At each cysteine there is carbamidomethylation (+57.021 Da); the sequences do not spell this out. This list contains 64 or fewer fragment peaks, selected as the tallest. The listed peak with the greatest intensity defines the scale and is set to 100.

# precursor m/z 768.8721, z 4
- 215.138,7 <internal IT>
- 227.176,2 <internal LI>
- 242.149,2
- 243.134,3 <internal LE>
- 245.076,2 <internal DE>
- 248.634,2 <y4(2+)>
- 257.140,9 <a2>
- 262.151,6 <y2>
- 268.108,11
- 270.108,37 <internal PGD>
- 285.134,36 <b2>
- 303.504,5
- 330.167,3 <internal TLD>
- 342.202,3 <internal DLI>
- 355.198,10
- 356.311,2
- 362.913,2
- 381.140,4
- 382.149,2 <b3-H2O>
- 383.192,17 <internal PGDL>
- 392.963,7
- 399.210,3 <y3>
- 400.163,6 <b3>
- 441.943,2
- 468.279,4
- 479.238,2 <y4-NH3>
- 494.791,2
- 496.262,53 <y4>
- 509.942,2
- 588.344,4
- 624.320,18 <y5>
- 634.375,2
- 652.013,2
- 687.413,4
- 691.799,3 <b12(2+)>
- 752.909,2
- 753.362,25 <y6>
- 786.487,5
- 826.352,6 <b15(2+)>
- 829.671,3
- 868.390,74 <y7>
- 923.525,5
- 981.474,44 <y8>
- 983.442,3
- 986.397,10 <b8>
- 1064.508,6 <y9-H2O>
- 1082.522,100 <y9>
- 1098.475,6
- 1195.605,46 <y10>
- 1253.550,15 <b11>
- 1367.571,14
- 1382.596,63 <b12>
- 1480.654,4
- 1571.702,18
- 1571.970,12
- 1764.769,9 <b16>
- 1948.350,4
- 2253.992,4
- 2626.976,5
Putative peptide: FHDEGDREPGLEPGDLIITLDEQPHSR
Posterior probability: 99%
Theoretical neutral mass: 3071.4585 Da | Explained intensity: 81% | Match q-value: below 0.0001 | Source protein: Putative hsp40, subfamily A, members 1,2,4 (G4V805) | Taxon: Schistosoma mansoni | Observed mass: 3071.459 Da

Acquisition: The sample is from Schistosoma mansoni. The study maps the proteins of the esophagus and gut of adult Schistosoma mansoni to find vaccine candidates targeted by protective immunity. Dissected esophageal fragments and male heads were compared by shotgun proteomics with the posterior third of the male body, used as a reference proteome for relative quantification. Experimental condition: material: esophageal fragment; time: adult, 45 days after mouse infection. Enzyme: trypsin.